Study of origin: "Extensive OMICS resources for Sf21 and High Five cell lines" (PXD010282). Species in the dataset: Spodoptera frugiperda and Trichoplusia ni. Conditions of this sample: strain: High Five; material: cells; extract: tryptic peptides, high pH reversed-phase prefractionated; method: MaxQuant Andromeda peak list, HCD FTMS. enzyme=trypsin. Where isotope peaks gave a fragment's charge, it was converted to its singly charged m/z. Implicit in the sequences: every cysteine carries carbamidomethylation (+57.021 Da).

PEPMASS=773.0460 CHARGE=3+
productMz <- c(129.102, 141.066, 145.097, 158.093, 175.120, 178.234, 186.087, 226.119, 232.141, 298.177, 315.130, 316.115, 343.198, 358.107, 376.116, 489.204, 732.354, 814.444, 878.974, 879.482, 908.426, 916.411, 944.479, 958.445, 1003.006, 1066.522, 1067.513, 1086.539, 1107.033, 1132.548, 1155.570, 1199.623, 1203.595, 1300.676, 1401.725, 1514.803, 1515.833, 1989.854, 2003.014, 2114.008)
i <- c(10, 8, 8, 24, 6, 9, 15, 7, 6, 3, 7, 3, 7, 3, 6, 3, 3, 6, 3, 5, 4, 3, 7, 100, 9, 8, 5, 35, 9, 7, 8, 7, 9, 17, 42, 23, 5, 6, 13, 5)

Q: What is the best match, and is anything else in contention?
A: NAEDMELLTTIKPEGEEEIR (prob. 0.99)

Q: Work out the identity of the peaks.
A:
mz,ion
158.093,a2
175.120,y1
186.087,b2
315.130,b3
316.115,internal-AED
358.107,internal-EDM-H2O
376.116,internal-EDM
489.204,internal-DMEL
732.354,y6
814.444,y14++
878.974,y15++
879.482,y15++ M+1
916.411,b8
944.479,y16++
958.445,y8
1066.522,y18++
1086.539,y9
1199.623,y10
1300.676,y11
1401.725,y12
1514.803,y13
2003.014,y17
2114.008,y18-H2O